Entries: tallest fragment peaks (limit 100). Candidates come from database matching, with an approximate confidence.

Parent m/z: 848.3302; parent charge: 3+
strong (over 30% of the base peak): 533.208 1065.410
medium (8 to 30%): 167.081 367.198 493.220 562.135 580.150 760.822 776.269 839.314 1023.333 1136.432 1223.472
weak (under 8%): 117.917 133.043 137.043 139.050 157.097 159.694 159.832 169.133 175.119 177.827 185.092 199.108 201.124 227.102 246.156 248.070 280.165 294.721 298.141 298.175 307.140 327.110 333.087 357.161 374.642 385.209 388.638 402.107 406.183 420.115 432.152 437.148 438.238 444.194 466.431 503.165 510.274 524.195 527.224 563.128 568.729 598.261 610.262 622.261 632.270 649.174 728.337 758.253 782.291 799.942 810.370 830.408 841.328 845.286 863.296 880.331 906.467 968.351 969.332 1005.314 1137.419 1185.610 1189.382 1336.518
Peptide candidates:
#1 C[Carbamidomethyl]GDSC[Carbamidomethyl]PVSC[Carbamidomethyl]PSLSAPEGC[Carbamidomethyl]ESAC[Carbamidomethyl]R (0.99)
Mass error: +1.4 ppm; Intensity explained: 80%; Backbone bonds with an ion: 16 of 22; Protein: IgGFc-binding protein (FCGBP, Q9Y6R7); Protein positions: 4748-4770; Organism: Homo sapiens; Precursor neutral mass: 2541.969 Da; Order not shown by the fragments: C1-D3, P6-V7, P10-L12, A21-C22
Peak annotations: 133.043: a1; 157.097: internal PS-CO; 167.081: internal PS-H2O; 175.119: y1; 185.092: internal PS; 199.108: internal PE-CO; 201.124: internal SL; 227.102: internal PE; 248.070: internal SC[Carbamidomethyl]; 280.165: internal PSL-H2O; 298.141: internal APE; 298.175: internal PSL; 333.087: b3; 357.161: internal C[Carbamidomethyl]PV; 385.209: internal PSLS; 402.107: b4-H2O; 406.183: y3; 420.115: b4; 432.152: internal SC[Carbamidomethyl]PS; 444.194: internal SC[Carbamidomethyl]PV; 493.220: y4; 524.195: y9-H2O++; 533.208: y9++; 562.135: b5-H2O; 568.729: y10++; 580.150: b5; 622.261: y5; 758.253: b7-H2O; 760.822: y14++; 776.269: b7; 782.291: y6; 839.314: y7; 845.286: b8-H2O; 863.296: b8; 968.351: y8; 1005.314: b9-H2O; 1023.333: b9; 1065.410: y9; 1136.432: y10; 1223.472: y11

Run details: The sample comes from Homo sapiens. Conditions of this sample: material: colorectal tissue, microdissected cells (FFPE); clinical group: adenoma. How were the ions fragmented? By HCD.